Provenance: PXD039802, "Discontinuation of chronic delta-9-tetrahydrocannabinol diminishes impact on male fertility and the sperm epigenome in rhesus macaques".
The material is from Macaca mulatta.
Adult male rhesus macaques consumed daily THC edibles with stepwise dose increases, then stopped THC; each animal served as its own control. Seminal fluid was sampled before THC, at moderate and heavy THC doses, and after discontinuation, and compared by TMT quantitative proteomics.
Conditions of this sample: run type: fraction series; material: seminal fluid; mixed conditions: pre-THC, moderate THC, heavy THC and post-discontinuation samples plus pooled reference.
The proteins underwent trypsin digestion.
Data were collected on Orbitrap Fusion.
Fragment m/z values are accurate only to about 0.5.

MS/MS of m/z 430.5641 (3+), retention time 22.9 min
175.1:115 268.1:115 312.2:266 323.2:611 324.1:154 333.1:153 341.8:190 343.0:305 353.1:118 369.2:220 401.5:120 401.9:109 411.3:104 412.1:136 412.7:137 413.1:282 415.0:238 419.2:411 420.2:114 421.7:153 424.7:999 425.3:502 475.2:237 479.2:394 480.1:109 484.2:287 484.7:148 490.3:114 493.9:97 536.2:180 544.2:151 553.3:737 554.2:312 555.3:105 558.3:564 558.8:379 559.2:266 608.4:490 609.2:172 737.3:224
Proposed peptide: (tmtpro)-SSEEQLHR 0.99
Monoisotopic mass: 1288.6696 Da | Mass error: +0.7 ppm | Intensity explained: 50% | Cleavages seen: 6 of 7 | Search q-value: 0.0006 | Order not shown by the fragments: S1-S2
Explained peaks: 175.1 y1; 312.2 y2; 341.8 y5^2; 369.2 b4^2; 424.7 precursor-H2O^3; 425.3 y3; 479.2 b2; 480.1 b2 13C; 553.3 y4; 554.2 y4 13C; 558.3 b7^2; 608.4 b3; 609.2 b3 13C; 737.3 b4